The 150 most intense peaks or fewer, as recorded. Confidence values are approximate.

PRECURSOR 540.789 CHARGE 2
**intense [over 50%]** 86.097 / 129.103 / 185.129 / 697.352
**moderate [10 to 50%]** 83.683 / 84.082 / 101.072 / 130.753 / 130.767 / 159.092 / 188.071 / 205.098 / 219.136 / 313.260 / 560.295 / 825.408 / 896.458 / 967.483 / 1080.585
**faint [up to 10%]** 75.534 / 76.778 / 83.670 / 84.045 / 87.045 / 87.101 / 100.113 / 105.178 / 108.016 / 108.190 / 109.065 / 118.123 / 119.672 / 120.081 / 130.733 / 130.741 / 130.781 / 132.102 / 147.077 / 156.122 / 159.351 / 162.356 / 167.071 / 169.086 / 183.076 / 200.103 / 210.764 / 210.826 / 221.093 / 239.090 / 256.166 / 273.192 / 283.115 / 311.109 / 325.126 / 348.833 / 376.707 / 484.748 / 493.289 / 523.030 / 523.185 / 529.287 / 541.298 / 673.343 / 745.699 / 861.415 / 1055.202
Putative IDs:
1. LAAQHRQAW: very strong
Chemical formula: C48H73N17O12; Calculated monoisotopic mass: 1079.5625 Da; Intensity explained: 45%; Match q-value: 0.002; Taxon: Homo sapiens; Measured neutral mass: 1079.563 Da; Order not fixed by the main ion series: R6-A8
Marked peaks: [(205.098, "y1 +W"), (560.295, "y4 +RQA"), (697.352, "y5 +H"), (825.408, "y6 +Q"), (896.458, "y7 +A"), (967.483, "y8 +A"), (185.129, "b2 +LA"), (256.166, "b3 +A"), (200.103, "AQ internal"), (84.045, "imm(Q-NH3)"), (86.097, "imm(L/I)"), (101.072, "imm(Q)"), (159.092, "imm(W)"), (87.101, "imm(L/I) 13C")]

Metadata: Sample organism: Homo sapiens. Digestion protocol: none (no protease). Instrument | Q Exactive HF.